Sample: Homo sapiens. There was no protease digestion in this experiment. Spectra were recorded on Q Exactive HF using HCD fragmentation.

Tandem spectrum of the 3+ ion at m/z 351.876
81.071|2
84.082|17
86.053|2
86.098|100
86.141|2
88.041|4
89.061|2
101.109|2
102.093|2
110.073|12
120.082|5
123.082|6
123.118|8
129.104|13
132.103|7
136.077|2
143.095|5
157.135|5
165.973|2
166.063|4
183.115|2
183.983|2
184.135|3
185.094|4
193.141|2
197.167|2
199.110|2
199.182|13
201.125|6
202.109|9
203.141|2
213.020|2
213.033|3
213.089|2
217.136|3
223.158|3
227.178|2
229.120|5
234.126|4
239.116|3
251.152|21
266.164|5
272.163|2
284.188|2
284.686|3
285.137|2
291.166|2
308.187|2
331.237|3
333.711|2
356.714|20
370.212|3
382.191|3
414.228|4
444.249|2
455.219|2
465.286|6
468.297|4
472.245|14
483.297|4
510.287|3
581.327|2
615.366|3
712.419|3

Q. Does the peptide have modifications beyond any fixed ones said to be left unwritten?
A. The answer is no.

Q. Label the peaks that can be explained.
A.
132.103	y1+
203.141	y2+
331.237	y3+
468.297	y4+
615.366	y5+
308.187	y5++
712.419	y6+
356.714	y6++
414.228	y7++
227.178	b2+
199.182	a2+
185.094	internal DP-CO
201.125	internal ID-CO
213.089	internal DP
229.120	internal ID
266.164	internal HK
285.137	internal FH
382.191	internal PFH
510.287	internal PFHK
581.327	internal PFHKA
84.082	K-NH3 immonium
86.098	L/I immonium
88.041	D immonium
101.109	K immonium
110.073	H immonium
120.082	F immonium

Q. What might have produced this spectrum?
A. LIDPFHKAI
How sure: fairly confident

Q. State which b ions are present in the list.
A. b2.

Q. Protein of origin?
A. Large ribosomal subunit protein eL15 (RPL15, P61313), residues 134 to 142.